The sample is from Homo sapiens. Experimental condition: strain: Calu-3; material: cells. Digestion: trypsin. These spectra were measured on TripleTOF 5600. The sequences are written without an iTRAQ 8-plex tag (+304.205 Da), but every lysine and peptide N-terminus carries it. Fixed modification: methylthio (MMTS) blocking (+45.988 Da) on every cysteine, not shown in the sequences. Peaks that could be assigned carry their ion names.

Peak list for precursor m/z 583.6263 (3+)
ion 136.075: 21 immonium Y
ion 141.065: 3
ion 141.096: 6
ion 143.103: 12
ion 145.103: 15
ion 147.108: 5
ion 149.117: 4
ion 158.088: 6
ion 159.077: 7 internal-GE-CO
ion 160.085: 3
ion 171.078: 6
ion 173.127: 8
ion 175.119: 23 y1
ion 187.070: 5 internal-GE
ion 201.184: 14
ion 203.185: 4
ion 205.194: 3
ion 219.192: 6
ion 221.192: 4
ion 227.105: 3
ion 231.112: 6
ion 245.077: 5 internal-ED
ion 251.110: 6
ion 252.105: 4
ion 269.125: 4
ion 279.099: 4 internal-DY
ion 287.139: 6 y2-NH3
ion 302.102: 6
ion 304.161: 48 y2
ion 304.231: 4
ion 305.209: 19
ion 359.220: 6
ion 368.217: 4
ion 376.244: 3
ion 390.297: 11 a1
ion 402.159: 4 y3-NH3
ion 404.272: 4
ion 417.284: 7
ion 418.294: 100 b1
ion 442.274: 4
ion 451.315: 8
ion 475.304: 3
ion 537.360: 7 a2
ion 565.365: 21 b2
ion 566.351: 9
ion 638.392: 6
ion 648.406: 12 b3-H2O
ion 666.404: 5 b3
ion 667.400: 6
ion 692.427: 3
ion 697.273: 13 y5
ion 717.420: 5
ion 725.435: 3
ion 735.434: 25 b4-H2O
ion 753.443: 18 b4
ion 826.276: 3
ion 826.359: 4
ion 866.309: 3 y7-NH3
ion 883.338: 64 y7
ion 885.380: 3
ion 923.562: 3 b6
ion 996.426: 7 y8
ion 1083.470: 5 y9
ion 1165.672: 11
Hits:
1. IFTSIGEDYDER (99%)
Modified residues: only the fixed ones
Calculated mass: 1747.8571 Da
Mass error: -0.0 ppm
Matched intensity: 63%
Bonds covered: 9 of 11
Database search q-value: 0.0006
From protein: Prohibitin 1 (PHB1, P35232)
Position in protein: 106-117
Organism: Homo sapiens
Order not fixed by the main ion series: D8-D10